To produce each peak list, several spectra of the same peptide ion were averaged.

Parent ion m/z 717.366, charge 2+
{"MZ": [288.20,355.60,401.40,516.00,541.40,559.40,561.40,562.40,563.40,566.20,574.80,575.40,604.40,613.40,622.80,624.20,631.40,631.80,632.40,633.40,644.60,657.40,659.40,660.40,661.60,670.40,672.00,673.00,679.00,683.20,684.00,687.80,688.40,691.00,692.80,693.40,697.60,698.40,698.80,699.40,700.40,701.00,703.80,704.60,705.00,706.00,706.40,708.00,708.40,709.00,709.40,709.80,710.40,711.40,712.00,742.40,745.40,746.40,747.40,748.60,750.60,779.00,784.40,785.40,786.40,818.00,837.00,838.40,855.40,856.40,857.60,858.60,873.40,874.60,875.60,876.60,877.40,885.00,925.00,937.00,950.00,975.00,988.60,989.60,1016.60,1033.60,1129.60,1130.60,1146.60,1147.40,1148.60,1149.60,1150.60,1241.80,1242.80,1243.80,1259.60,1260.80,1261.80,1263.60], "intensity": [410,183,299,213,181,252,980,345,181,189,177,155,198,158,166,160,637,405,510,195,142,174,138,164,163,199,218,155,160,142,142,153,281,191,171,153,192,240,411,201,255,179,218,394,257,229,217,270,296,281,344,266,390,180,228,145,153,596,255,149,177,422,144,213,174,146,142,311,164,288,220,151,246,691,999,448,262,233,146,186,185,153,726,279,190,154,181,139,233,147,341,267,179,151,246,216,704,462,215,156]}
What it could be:
1. TALC(+57.02)IENAC(+57.02)LIR 99%
Mods: carbamidomethylation on C4 and carbamidomethylation on C9
Calculated mass: 1432.7167 Da
Residues whose order the peaks leave open: T1-A2, N7-A8
Identified fragments: y2 (288.20), y3 (401.40), y4 (561.40), y6 (746.40), y7 (875.60), y8 (988.60), y9 (1148.60), y9 2+ (574.80), y10 2+ (631.40), b5 (559.40), b6 (688.40), b8 (873.40), b10 (1146.60), b11 (1259.60), b5-H2O (541.40), b6-H2O (670.40), b7-H2O (784.40), b7-NH3 (785.40), b8-NH3 (856.40), b10-NH3 (1129.60), parent-H2O 2+ (708.40), y4 M+1 (562.40), y6 M+1 (747.40), y7 M+1 (876.60), y8 M+1 (989.60), b10 M+1 (1147.40), y9 M+1 (1149.60)

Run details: Source species: Danio rerio. Precursors were fragmented using CID. The fragment scans are low resolution (about ±0.5 m/z).